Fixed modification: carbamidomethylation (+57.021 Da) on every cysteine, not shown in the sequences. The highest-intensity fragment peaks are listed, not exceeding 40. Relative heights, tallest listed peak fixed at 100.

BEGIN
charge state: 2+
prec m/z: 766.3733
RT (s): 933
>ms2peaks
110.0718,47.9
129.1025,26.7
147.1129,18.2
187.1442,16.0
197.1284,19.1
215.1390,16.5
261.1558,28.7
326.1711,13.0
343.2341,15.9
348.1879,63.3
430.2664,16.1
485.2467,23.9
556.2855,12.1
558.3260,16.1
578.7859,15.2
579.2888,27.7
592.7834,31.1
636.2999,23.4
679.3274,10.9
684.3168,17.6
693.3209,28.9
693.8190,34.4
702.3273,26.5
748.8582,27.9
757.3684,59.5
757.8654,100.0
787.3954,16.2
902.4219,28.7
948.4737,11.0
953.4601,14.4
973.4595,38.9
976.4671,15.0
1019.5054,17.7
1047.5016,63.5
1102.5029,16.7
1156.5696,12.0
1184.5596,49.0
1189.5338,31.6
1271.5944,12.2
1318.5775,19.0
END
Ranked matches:
* SATYRPNWAHSNK - 99%
Modified residues: none
Theoretical neutral mass: 1530.7328 Da
Precursor mass error: -0.5 ppm
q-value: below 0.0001
Precursor neutral mass: 1530.732 Da
Order taken from the database: S1-R5, P6-W8
Explained peaks:
757.8654  precursor-NH3^2+
1047.5016  b9
348.1879  y3
757.3684  precursor-H2O^2+
1184.5596  b10
110.0718  immonium H
693.8190  b12^2+ iso1
592.7834  b10^2+
693.3209  b12^2+
261.1558  y2
579.2888  b5
129.1025  y1-H2O
485.2467  y4
636.2999  b11^2+
147.1129  y1
1019.5054  a9
684.3168  b12-H2O^2+
976.4671  b8
953.4601  y8
1271.5944  b11
556.2855  y5
1156.5696  a10
948.4737  a8
Likely co-fragmented peptide: LTESEADNDQSPVK (2+), giving b2 215.1390, y3 343.2341, y4 430.2664, y5 558.3260, y7 787.3954, y8 902.4219, y9 973.4595, y10 1102.5029, y11 1189.5338, y12 1318.5775

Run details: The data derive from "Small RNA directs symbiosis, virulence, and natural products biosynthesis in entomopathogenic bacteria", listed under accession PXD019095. Biological source: Photorhabdus laumondii. Cell pellets lysed in deoxycholate buffer, reduced with TCEP, alkylated with chloroacetamide, trypsin digested, desalted on C18 spin columns; nanoLC C18 30 min gradient on Q Exactive Plus, label-free quantification. The protease used was trypsin.